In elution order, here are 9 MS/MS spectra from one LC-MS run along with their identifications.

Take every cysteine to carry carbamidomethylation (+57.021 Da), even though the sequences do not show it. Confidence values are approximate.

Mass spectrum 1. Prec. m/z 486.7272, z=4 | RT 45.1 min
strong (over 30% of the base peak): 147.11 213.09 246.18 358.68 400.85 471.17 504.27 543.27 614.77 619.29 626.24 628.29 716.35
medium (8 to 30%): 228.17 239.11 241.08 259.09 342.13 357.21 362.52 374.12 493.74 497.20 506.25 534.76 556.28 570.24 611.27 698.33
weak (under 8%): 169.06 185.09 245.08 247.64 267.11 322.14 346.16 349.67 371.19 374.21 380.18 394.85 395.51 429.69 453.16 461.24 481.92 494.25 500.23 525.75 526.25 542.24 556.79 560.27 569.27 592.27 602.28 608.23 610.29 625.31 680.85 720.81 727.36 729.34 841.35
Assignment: VKEHMKEEGCPDEEVK
Confidence: 99%
Next best: none close
Annotation: 147.11: y1, 246.18: y2, 504.27: y4, 619.29: y5, 716.35: y6, 358.68: y6^2, 228.17: b2, 357.21: b3, 247.64: b4^2, 625.31: b5, 506.25: b8^2, 534.76: b9^2, 614.77: b10^2, 720.81: b12^2, 698.33: y6-18, 349.67: y6-18^2, 429.69: y7-18^2, 525.75: b9-18^2, 526.25: b9-17^2, 841.35: b14-17^2, 185.09: internal-PD-28, 213.09: internal-PD, 239.11: internal-EH-28, 241.08: internal-EE-18, 245.08: internal-DE, 259.09: internal-EE, 267.11: internal-EH, 342.13: internal-PDE, 374.12: internal-DEE, 471.17: internal-PDEE, 570.24: internal-PDEEV

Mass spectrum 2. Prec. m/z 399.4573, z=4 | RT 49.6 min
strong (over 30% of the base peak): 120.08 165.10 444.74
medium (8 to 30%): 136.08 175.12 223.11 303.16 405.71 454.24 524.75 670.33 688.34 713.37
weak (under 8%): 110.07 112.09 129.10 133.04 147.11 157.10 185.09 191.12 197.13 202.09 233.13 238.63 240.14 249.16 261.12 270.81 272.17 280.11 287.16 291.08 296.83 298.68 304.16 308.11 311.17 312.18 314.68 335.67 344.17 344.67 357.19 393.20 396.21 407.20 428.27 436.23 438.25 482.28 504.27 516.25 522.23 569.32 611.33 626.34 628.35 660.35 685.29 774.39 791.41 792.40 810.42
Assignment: SYRPPSPPSGSGLHR
Confidence: 99%
Next best: none close
Annotation: 175.12: y1, 312.18: y2, 482.28: y4, 569.32: y5, 626.34: y6, 713.37: y7, 357.19: y7^2, 810.42: y8, 405.71: y8^2, 270.81: y8^3, 454.24: y9^2, 303.16: y9^3, 407.20: b3, 688.34: b6, 344.67: b6^2, 670.33: b6-18, 335.67: b6-18^2, 223.11: a2, 660.35: a6, 438.25: internal-RPPS, 110.07: Imm-H, 112.09: Imm-R-17, 136.08: Imm-Y

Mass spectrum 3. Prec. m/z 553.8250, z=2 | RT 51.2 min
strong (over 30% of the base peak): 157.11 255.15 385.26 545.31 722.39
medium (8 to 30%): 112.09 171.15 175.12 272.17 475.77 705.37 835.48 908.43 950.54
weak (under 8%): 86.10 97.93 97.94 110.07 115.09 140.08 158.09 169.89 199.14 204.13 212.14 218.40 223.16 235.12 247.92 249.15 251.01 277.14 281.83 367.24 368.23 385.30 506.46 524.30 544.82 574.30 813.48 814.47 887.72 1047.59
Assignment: RHISLDIPR
Confidence: 99%
Next best: none close
Annotation: 175.12: y1, 272.17: y2, 385.26: y3, 813.48: y7, 950.54: y8, 475.77: y8^2, 722.39: b6, 835.48: b7, 157.11: y1-18, 158.09: y1-17, 255.15: y2-17, 367.24: y3-18, 368.23: y3-17, 277.14: b2-17, 705.37: b6-17, 544.82: precursor-18^2, 545.31: precursor-17^2, 86.10: Imm-L/I, 110.07: Imm-H, 112.09: Imm-R-17

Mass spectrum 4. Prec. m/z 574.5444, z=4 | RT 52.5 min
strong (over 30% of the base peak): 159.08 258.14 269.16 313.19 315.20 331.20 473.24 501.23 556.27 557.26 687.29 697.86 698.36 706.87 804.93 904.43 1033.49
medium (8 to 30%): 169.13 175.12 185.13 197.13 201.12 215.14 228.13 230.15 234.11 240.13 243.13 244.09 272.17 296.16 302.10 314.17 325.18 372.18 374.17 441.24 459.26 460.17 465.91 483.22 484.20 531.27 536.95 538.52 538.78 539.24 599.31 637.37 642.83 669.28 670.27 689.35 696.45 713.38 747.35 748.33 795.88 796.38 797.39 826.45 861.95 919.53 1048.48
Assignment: SAEGDLNPVQESEDKGPVKPAK
Confidence: 90%
Next best: none close
Annotation: 315.20: y3, 696.45: y7, 642.83: y12^2, 706.87: y13^2, 804.93: y15^2, 536.95: y15^3, 861.95: y16^2, 159.08: b2, 460.17: b5, 687.29: b7, 201.12: y2-17, 697.86: y13-18^2, 698.36: y13-17^2, 669.28: b7-18, 670.27: b7-17, 302.10: internal-EGD, 325.18: internal-LNP

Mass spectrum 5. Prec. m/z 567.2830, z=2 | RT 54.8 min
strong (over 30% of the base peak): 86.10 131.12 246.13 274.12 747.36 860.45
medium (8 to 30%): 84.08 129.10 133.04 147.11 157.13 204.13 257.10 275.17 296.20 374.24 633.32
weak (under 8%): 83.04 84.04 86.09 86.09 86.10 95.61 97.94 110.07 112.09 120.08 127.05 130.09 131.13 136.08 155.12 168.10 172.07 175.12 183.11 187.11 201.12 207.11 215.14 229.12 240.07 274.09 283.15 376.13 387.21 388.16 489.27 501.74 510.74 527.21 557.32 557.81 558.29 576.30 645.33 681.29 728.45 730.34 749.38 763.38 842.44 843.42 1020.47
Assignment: LCLNGSDVAGK
Confidence: 99%
Next best: none close
Annotation: 147.11: y1, 204.13: y2, 275.17: y3, 374.24: y4, 489.27: y5, 576.30: y6, 633.32: y7, 747.36: y8, 860.45: y9, 1020.47: y10, 510.74: y10^2, 274.12: b2, 387.21: b3, 129.10: y1-18, 130.09: y1-17, 187.11: y2-17, 558.29: y6-18, 730.34: y8-17, 842.44: y9-18, 843.42: y9-17, 501.74: y10-18^2, 246.13: a2, 172.07: internal-NG, 388.16: internal-CLN, 84.08: Imm-K-17, 86.10: Imm-L/I, 133.04: Imm-C(cam)

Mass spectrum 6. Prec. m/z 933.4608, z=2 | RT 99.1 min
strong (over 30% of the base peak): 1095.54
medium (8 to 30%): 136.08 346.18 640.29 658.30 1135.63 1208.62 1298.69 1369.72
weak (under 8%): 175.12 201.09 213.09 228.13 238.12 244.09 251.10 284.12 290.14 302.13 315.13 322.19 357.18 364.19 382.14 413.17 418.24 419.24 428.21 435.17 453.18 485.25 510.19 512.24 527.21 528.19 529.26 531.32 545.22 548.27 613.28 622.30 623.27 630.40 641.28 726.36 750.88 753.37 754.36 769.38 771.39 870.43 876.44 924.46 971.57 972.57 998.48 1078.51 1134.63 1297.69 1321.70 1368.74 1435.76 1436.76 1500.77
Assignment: ETAENLLPGATFHYFR
Confidence: 99%
Next best: none close
Annotation: 175.12: y1, 322.19: y2, 485.25: y3, 622.30: y4, 769.38: y5, 870.43: y6, 998.48: y8, 1095.54: y9, 548.27: y9^2, 1208.62: y10, 1321.70: y11, 1435.76: y12, 302.13: b3, 545.22: b5, 658.30: b6, 771.39: b7, 1078.51: y9-17, 213.09: b2-18, 284.12: b3-18, 413.17: b4-18, 527.21: b5-18, 528.19: b5-17, 640.29: b6-18, 641.28: b6-17, 753.37: b7-18, 754.36: b7-17, 924.46: precursor-18^2, 201.09: internal-AE, 228.13: internal-NL, 244.09: internal-EN, 315.13: internal-AEN, 357.18: internal-ENL, 428.21: internal-AENL, 136.08: Imm-Y, 1436.76: y12 M+1
Further peaks fit a co-eluting peptide: LSYMAYYNNLVLKDR/2 at m/z 931.98, with 290.14: y2, 364.19: b3, 418.24: y3, 531.32: y4, 971.57: y8, 1297.69: y10

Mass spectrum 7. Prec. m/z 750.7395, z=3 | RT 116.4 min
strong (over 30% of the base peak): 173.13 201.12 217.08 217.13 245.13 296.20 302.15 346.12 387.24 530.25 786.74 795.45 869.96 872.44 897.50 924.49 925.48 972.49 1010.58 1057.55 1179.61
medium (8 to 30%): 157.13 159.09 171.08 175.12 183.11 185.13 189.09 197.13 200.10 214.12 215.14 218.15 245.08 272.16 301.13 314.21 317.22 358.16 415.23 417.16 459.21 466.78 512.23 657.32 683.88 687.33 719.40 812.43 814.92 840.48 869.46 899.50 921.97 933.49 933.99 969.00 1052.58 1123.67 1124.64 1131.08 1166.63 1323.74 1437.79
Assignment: LSLAQNWNAELLGHCLLVAK
Confidence: 99%
Next best: none close
Annotation: 218.15: y2, 317.22: y3, 840.48: y7, 897.50: y8, 1010.58: y9, 1123.67: y10, 1323.74: y12, 1437.79: y13, 719.40: y13^2, 812.43: y14^2, 869.46: y15^2, 933.49: y16^2, 969.00: y17^2, 201.12: b2, 314.21: b3, 924.49: y16-18^2, 183.11: b2-18, 296.20: b3-18, 173.13: a2, 272.16: internal-SLA, 159.09: Imm-W, 869.96: y15^2 M+1, 933.99: y16^2 M+1

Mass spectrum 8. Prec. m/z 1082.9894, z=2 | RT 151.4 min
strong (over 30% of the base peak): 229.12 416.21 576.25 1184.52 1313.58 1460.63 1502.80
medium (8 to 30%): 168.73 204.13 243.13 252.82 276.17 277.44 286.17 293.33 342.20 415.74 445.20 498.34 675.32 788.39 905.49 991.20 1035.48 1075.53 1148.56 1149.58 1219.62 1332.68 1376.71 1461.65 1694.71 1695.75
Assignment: VEIESFFEGEDFSEMLTR
Confidence: 90%
Next best: none close
Annotation: 276.17: y2, 1184.52: y10, 1313.58: y11, 1460.63: y12, 1694.71: y14, 229.12: b2, 342.20: b3

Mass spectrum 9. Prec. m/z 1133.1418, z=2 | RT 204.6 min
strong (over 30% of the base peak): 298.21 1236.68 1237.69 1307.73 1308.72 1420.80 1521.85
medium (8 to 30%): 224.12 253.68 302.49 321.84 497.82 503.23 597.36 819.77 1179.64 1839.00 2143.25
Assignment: AILLDAFTIAGSDEVTFILKK
Confidence: 90%
Next best: none close
Annotation: 1179.64: y10, 1236.68: y11, 1307.73: y12, 1420.80: y13, 1521.85: y14, 298.21: b3, 597.36: b6, 1237.69: y11 M+1

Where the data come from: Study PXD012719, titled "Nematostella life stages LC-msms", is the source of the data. The sample was sourced from Nematostella vectensis. Proteins were cut into peptides with trypsin. Fragmentation: HCD; instrument: Q Exactive.